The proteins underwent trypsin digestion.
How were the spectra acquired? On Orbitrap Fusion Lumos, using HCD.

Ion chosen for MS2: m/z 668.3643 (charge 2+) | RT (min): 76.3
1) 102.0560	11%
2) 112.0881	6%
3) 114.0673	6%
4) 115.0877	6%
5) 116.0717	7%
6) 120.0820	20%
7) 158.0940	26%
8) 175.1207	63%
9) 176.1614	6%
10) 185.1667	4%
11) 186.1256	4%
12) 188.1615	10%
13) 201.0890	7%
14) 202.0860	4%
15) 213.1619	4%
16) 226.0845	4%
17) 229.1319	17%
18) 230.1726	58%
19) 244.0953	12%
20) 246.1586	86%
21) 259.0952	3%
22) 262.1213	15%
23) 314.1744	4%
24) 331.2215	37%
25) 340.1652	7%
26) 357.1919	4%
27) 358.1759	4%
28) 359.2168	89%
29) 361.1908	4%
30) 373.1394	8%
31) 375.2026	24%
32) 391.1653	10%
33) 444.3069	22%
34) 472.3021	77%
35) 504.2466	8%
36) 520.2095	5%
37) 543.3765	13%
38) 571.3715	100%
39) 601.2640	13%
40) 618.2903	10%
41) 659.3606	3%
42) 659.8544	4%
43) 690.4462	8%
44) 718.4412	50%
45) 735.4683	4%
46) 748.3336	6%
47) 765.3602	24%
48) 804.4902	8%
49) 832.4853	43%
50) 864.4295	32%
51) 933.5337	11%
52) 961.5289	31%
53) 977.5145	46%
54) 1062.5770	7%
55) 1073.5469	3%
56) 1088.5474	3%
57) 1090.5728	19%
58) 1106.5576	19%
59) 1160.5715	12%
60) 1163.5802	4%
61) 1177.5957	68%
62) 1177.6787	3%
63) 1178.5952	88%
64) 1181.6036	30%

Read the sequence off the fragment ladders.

For the precursor at m/z 668.3643 in charge state 2+, the neutral mass is 1334.714 Da.

Reading the y ions from the C-terminus, with water plus a proton (19.018) as the start:
y1 175.1207: +156.1029 = R
y2 246.1586: +71.0379 = A
y3 375.2026: +129.0440 = E
y4 504.2466: +129.0440 = E
y5 618.2903: +114.0437 = N
y6 765.3602: +147.0699 = F
y7 864.4295: +99.0693 = V
y8 977.5145: +113.0850 = L/I
MH+ - last y ion: 358.21 = maybe E, after taking off the terminal +229.16

The b ladder begins at 1.007 (a proton) and is read from the N-terminus:
b1 359.2168: +358.2095 = maybe E, after taking off the terminal +229.16
b2 472.3021: +113.0853 = L/I
b3 571.3715: +99.0694 = V
b4 718.4412: +147.0697 = F
b5 832.4853: +114.0441 = N
b6 961.5289: +129.0436 = E
b7 1090.5728: +129.0439 = E
Remaining mass between the last b ion and MH+ - H2O: 227.14 = a mass that would fit A + R, or L/I + N, or Q + V

Together the steps give (358.2095 Da)LVFNEEAR, with each open stretch written as its mass. Any L could be I.

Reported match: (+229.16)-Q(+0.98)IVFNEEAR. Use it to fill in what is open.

(+229.16)-Q(+0.98) weighs 358.206, for the gap of 358.2095.
The whole peptide comes to 1334.703 Da, against 1334.714 measured.

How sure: 0.99
Labelled peaks: 102.0560 immonium E, 112.0881 immonium R-NH3, 120.0820 immonium F, 158.0940 y1-NH3, 175.1207 y1, 185.1667 internal IV-CO, 201.0890 internal EA, 213.1619 internal IV, 226.0845 internal NE-H2O, 229.1319 y2-NH3, 230.1726 intact tag, 244.0953 internal NE, 246.1586 y2, 259.0952 internal EE, 262.1213 internal FN, 331.2215 a1, 357.1919 y3-H2O, 358.1759 y3-NH3, 359.2168 b1, 361.1908 internal VFN, 373.1394 internal NEE, 375.2026 y3, 391.1653 internal FNE, 444.3069 a2, 472.3021 b2, 504.2466 y4, 520.2095 internal FNEE, 543.3765 a3, 571.3715 b3, 601.2640 y5-NH3, 618.2903 y5, 659.3606 prec-H2O^2+, 659.8544 prec-NH3^2+, 690.4462 a4, 718.4412 b4, 748.3336 y6-NH3, 765.3602 y6, 804.4902 a5, 832.4853 b5, 864.4295 y7, 933.5337 a6, 961.5289 b6, 977.5145 y8, 1062.5770 a7, 1073.5469 b7-NH3, 1090.5728 b7